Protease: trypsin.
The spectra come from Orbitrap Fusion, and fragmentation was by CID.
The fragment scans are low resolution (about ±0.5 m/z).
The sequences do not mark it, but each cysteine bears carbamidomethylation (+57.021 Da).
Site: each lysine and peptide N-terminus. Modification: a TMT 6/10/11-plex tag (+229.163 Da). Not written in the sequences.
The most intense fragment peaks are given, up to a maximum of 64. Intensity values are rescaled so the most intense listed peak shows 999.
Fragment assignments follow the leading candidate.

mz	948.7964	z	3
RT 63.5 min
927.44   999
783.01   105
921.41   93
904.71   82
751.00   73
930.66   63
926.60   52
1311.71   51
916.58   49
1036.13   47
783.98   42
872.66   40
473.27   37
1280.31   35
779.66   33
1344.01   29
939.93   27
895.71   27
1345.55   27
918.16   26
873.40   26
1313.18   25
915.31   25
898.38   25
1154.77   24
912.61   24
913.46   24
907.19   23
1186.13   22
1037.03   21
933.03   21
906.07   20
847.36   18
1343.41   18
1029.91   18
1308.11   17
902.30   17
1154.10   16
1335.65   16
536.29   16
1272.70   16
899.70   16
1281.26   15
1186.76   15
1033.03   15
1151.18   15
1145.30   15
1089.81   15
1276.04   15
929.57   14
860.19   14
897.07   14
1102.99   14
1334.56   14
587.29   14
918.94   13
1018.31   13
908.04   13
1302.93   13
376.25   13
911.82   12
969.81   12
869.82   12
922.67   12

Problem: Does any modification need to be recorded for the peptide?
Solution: Yes. Modification list: oxidation on M8.

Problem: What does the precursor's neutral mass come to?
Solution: Mass (neutral) 2843.367 Da, computed as (m/z − 1.00728) × 3.

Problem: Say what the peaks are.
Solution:
mz,ion
907.19,y5
1280.31,y8
473.27,b3
783.01,b10^2
904.71,b12^2
908.04,y5 13C
1281.26,y8 13C

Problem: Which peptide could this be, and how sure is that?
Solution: AGDELTKM(+15.99)EDEDEQGWCK, very high